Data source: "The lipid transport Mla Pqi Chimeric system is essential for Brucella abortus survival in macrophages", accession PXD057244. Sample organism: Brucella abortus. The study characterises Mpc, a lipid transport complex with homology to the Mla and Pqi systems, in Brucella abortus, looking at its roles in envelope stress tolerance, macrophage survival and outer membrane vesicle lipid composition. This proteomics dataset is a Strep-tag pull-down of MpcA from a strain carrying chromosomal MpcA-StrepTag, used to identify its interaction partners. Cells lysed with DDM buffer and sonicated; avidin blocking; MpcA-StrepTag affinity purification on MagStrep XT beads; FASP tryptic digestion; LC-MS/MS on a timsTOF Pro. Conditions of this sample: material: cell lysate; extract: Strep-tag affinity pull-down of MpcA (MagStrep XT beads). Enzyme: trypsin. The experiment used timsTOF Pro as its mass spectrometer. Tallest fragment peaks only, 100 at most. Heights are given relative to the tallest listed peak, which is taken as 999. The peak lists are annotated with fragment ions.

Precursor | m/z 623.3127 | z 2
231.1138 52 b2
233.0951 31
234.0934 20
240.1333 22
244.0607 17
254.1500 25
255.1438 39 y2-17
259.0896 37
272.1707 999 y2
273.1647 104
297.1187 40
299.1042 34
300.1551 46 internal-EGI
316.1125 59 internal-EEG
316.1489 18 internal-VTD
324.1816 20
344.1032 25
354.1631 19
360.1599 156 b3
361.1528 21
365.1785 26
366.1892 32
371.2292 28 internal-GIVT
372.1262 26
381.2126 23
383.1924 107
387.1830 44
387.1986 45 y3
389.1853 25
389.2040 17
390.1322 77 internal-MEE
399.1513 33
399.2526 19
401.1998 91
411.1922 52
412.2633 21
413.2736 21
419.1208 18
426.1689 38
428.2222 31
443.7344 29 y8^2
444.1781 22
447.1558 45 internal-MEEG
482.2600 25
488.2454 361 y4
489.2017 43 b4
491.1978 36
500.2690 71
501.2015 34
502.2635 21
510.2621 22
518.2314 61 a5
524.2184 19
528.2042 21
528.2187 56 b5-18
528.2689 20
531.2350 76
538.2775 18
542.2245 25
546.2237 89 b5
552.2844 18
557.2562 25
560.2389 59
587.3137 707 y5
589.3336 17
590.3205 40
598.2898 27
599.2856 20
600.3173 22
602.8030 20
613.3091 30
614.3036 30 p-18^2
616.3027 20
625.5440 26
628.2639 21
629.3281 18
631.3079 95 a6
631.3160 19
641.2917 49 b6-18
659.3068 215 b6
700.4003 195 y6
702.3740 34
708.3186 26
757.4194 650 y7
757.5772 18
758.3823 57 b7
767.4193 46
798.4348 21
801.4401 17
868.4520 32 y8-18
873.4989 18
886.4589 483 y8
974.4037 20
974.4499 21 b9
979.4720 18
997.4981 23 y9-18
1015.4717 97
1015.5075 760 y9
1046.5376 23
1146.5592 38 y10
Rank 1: VMEEGIVTDPR - almost certain
Theoretical neutral mass: 1244.6071 Da; Precursor error: +3.0 ppm; Explained intensity: 72%; Backbone bonds with an ion: 9 of 10; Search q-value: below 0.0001; Protein's organism: Brucella abortus; Order taken from the database: P10-R11